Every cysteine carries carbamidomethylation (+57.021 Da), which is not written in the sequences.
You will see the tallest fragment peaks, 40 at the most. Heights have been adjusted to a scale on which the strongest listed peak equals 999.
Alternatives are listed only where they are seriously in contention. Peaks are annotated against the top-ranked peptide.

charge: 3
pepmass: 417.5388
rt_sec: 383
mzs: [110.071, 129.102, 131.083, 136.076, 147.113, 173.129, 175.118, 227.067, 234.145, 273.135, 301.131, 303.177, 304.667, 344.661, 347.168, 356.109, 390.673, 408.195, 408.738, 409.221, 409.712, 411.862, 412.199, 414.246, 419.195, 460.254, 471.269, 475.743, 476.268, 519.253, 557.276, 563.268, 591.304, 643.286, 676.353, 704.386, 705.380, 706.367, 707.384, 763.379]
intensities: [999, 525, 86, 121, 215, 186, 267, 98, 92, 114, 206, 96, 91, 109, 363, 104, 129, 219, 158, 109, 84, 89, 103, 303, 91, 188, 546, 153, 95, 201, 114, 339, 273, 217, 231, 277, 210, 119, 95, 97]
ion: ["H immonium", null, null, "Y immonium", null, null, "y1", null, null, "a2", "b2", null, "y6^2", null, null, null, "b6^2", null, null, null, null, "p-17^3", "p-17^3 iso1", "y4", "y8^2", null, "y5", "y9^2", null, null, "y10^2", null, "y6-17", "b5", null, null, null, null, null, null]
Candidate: HYLDNHGPAAR 0.99
Modified residues: none | Molecular formula: C54H79N19O16 | Monoisotopic mass: 1249.5952 Da | Mass error: -0.5 ppm | Cleavages seen: 7 of 10 | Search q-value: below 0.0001 | Protein match: Lysophospholipase D GDPD3 (GDPD3, Q7L5L3) | Species: Homo sapiens | Neutral mass: 1249.595 Da | Order taken from the database: D4-N5, P8-A10

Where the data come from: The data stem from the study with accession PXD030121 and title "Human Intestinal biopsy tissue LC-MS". The biological source of the sample is Homo sapiens. Experimental condition: material: colon biopsy tissue; clinical group: severe ulcerative colitis; treatment: none (no infliximab history). Protease for the digest: trypsin. Fragment spectra were generated by HCD and measured on Orbitrap Exploris 480.